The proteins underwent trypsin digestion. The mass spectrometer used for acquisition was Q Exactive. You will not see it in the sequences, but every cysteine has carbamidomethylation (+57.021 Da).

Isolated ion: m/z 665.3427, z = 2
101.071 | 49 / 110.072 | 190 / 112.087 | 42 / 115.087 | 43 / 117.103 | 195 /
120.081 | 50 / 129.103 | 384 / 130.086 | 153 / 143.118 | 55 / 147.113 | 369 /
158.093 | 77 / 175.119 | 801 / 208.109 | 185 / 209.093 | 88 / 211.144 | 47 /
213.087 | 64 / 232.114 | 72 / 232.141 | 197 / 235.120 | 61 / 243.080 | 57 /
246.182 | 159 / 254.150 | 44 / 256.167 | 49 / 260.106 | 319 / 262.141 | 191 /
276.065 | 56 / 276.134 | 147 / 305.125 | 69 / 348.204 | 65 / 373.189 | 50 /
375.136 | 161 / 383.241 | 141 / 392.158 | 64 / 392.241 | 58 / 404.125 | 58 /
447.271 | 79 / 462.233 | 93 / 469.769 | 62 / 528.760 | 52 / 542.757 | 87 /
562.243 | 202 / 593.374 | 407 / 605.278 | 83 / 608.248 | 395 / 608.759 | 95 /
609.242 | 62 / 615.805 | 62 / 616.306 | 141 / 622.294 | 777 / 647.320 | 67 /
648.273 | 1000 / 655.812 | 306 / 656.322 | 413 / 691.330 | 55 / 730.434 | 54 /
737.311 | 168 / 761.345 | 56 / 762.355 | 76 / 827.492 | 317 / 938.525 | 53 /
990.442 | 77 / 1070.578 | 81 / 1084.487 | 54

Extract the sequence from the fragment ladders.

The neutral mass of the precursor (m/z 665.3427, 2+) is 1328.671 Da.

y ions: C-terminus first, starting mass water plus a proton (19.018):
y1 147.113: +128.095 = K
y2 246.182: +99.069 = V
y3 383.241: +137.059 = H
y5 593.374: +210.133 = a gap that may be L/I + P (this step gives no order)
y6 730.434: +137.060 = H
y7 827.492: +97.058 = P
y9 1070.578: +243.086 = a gap that may be D + Q, or E + N, or G + W (this step gives no order)
From the last y ion to the intact peptide (MH+): 259.10 = a gap that may be C(+57.02) + V, or M + Q (this step gives no order)

Here is the b series, read from the N-terminus and starting from a proton (1.007):
b2 260.106: +259.099 = a gap that may be C(+57.02) + V, or M + Q (this step gives no order)
b3 375.136: +115.030 = D
b 737.311: +362.175 = a gap, left open
b 1084.487: +347.176 = a gap, left open
Delta (MH+ - H2O - last b): 227.18 = a gap that may be K + V (this step gives no order)

Across the two ladders, b 375.136 to the complement of y 827.492: 128.06 = Q

Combined: [259.099 Da]DQPH[210.133 Da]HVK. These steps give only the mass of each gap.

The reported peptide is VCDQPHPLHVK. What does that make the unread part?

259.099 Da is VC[Carbamidomethyl], whose residues add up to 259.099.
210.133 Da is PL, whose residues add up to 210.137.
The peptide's calculated mass is 1328.666 Da.

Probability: 99%
Matched peaks: 593.37 -> y5; 129.10 -> y1-18; 147.11 -> y1; 260.11 -> b2; 827.49 -> y7; 110.07 -> immonium H; 737.31 -> b6; 375.14 -> b3; 246.18 -> y2; 130.09 -> y1-17; 383.24 -> y3; 542.76 -> b9(2+); 1070.58 -> y9; 447.27 -> int PLHV; 232.11 -> a2; 348.20 -> int HPL; 615.81 -> y10(2+); 469.77 -> y8-17(2+); 404.13 -> int CDQ; 1084.49 -> b9; 730.43 -> y6; 938.53 -> y8-17; 101.07 -> immonium Q